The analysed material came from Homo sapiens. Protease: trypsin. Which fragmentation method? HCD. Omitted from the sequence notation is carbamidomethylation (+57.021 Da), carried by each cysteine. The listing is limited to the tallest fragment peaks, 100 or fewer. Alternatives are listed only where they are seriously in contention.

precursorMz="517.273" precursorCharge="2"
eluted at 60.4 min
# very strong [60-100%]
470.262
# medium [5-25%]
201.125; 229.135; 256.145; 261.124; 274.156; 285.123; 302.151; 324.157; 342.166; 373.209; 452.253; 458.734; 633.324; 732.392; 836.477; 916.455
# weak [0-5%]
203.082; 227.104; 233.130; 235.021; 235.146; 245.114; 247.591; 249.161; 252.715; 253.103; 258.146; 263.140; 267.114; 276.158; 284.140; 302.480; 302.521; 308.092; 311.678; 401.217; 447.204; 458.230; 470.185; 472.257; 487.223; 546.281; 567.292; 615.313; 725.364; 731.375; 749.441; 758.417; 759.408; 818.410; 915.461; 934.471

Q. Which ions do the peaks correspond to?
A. y2 = 276.158; y3 = 373.209; y4 = 470.262; y5 = 633.324; y6 = 732.392; y7 = 934.471; b2 = 302.151; b3 = 401.217; y2-H2O = 258.146; y4-H2O = 452.253; y5-H2O = 615.313; y7-H2O = 916.455; y7-H2O++ = 458.734; b2-H2O = 284.140; a2 = 274.156; int PE = 227.104; int YP-CO = 233.130; int VY-CO = 235.146; int YP = 261.124; int VY = 263.140; int PPE = 324.157; int YPPE = 487.223

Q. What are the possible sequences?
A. VW(+15.99)VYPPEK
Probability correct: 0.90

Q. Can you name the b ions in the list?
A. b2 and b3.